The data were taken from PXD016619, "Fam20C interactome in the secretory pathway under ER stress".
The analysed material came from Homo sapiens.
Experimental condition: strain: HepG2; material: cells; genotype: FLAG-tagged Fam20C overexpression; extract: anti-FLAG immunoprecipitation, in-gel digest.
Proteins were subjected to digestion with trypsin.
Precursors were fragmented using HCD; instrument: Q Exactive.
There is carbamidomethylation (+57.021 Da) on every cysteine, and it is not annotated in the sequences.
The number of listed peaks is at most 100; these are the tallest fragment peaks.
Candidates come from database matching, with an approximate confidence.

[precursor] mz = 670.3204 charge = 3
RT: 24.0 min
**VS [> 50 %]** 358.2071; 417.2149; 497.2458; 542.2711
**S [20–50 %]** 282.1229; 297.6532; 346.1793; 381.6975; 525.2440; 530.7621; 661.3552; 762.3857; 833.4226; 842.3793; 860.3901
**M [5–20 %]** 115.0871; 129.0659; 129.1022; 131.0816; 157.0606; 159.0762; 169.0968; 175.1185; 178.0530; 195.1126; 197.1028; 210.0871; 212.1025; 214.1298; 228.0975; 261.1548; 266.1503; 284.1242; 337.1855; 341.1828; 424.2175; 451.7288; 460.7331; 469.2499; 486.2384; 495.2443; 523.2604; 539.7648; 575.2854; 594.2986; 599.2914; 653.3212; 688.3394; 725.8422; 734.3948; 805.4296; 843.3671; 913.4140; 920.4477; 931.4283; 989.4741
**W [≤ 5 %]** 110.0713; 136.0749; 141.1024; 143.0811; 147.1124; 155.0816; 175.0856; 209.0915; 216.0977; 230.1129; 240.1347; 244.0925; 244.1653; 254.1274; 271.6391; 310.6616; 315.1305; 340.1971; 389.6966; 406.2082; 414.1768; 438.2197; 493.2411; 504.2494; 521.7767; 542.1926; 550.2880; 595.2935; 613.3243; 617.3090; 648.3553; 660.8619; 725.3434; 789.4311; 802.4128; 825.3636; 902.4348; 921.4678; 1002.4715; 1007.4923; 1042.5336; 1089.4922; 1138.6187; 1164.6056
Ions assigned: 115.0871 = int AA-28; 129.0659 = int AG; 129.1022 = y1-18; 131.0816 = y2^2; 141.1024 = int PA-28; 143.0811 = int AA; 147.1124 = y1; 155.0816 = int PG; 159.0762 = int AS; 169.0968 = int PA; 195.1126 = int PP; 197.1028 = b2-17; 212.1025 = int PN; 214.1298 = b2; 230.1129 = int AAS; 240.1347 = int PAA; 244.0925 = int AGD; 261.1548 = y2; 266.1503 = int PPA; 284.1242 = int PGE; 297.6532 = b6^2; 315.1305 = int AAGD; 337.1855 = int PPAA; 340.1971 = y3-18; 341.1828 = y3-17; 346.1793 = b7^2; 358.2071 = y3; 381.6975 = b8^2; 414.1768 = int W(ox)PN; 417.2149 = b9^2; 424.2175 = int PPAAS; 451.7288 = b10-18^2; 460.7331 = b10^2; 469.2499 = a5; 495.2443 = b11-18^2; 497.2458 = b5; 504.2494 = b11^2; 530.7621 = b12-18^2; 539.7648 = b12^2; 542.2711 = y4-18; 575.2854 = b13^2; 594.2986 = b6; 617.3090 = y5; 688.3394 = y6; 725.3434 = b17^2; 734.3948 = a8; 762.3857 = b8; 805.4296 = a9; 833.4226 = b9; 842.3793 = y8-18; 843.3671 = y8-17; 860.3901 = y8; 902.4348 = b10-18; 913.4140 = y9-18; 920.4477 = b10; 931.4283 = y9; 989.4741 = b11-18; 1002.4715 = y10; 1007.4923 = b11; 1089.4922 = y11
Sequence: GRPGEPPAASSAAGDAGW(ox)PNK 90%
Modifications: oxidation on W18
Chemical formula: C85H129N27O30
Calculated monoisotopic mass: 2007.9399 Da
Error: -0.2 ppm
Intensity explained: 75%
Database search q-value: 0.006
From protein: Extracellular serine/threonine protein kinase FAM20C (FAM20C, Q8IXL6)
Protein positions: 65-85